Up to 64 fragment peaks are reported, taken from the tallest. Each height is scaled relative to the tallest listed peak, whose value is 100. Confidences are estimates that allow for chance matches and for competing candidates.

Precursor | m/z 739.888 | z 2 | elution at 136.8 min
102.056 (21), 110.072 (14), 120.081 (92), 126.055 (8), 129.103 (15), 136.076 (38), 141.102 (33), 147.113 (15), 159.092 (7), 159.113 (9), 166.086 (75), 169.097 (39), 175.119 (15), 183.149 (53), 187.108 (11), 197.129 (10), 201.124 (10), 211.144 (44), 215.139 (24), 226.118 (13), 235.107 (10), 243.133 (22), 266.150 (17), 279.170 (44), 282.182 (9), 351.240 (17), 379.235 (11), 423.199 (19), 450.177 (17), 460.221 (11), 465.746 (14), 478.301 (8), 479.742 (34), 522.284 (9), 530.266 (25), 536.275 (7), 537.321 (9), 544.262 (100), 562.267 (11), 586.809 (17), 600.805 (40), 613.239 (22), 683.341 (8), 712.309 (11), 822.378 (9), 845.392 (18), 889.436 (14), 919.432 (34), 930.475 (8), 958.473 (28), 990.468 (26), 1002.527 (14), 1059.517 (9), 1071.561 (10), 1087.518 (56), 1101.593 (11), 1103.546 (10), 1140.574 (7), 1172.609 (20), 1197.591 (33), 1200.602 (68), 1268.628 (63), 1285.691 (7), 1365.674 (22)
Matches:
1) LPAGNYRGELELF - high
Theoretical neutral mass: 1477.7565 Da
Share of listed intensity explained: 56%
Cleavages seen: 8 of 12
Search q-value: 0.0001
Protein match: Cyclin-dependent kinase 1 (cdk-1, P34556)
Protein positions: 320-332
Species: Caenorhabditis elegans
Neutral mass: 1477.761 Da
Interpreted peaks: 120.081: Imm-F, 166.086: y1, 1200.602: b11, 1268.628: y11, 183.149: a2, 211.144: b2, 279.170: y2, 600.805: b11++, 169.097: internal PA, 136.076: Imm-Y, 479.742: b9++, 141.102: internal PA-CO, 1197.591: y10, 958.473: b9, 215.139: internal EL-CO, 243.133: internal EL, 1365.674: y12, 102.056: Imm-E, 1172.609: a11, 226.118: internal PAG, 1071.561: b10, 282.182: b3, 930.475: a9, 683.341: y12++, 1140.574: y9

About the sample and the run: The study's record names Caenorhabditis elegans and Homo sapiens. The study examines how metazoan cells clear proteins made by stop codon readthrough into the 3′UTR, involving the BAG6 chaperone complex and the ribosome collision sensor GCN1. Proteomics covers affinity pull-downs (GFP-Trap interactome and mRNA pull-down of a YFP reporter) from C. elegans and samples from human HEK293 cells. The digest was prepared with trypsin. These are HCD spectra acquired on Q Exactive HF.